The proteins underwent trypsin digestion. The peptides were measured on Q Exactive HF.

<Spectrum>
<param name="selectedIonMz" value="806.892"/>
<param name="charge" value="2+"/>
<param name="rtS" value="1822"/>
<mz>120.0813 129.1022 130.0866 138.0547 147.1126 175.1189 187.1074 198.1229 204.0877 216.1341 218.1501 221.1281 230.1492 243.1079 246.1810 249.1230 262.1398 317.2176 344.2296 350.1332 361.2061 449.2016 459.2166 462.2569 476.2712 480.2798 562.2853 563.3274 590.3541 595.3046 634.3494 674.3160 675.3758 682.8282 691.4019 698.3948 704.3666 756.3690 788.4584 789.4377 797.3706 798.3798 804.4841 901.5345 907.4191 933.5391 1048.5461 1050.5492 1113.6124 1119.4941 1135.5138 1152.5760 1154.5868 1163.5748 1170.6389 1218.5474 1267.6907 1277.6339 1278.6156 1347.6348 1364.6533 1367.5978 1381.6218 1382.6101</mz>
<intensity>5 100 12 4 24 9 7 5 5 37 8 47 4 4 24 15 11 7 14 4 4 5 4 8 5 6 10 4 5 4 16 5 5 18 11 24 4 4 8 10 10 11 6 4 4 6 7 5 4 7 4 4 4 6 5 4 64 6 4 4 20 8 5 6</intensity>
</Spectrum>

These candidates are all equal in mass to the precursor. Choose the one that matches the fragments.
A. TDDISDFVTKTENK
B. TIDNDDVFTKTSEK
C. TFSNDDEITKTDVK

Candidate C, TFSNDDEITKTDVK. b and y ions matched to peaks: 2 for A, 2 for B and 16 for C.

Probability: 0.99
Peak assignments: 129.1022 y1-H2O, 221.1281 a2, 147.1126 y1, 246.1810 y2, 1364.6533 y12, 682.8282 y12²⁺, 249.1230 b2, 130.0866 y1-NH3, 691.4019 y6, 798.3798 parent-NH3²⁺, 1367.5978 b12, 462.2569 y4, 1048.5461 y9, 1163.5748 y10, 804.4841 y7, 1277.6339 y11, 933.5391 y8, 120.0813 imm. F, 590.3541 y5, 674.3160 y12-NH3²⁺, 1347.6348 y12-NH3, 361.2061 y3, 756.3690 y13²⁺
Likely also present: SKKPGPDIITQEVAK (2+), giving 216.1341 b2, 218.1501 y2, 317.2176 y3, 344.2296 b3, 901.5345 y8, 1113.6124 y10, 1170.6389 y11, 1267.6907 y12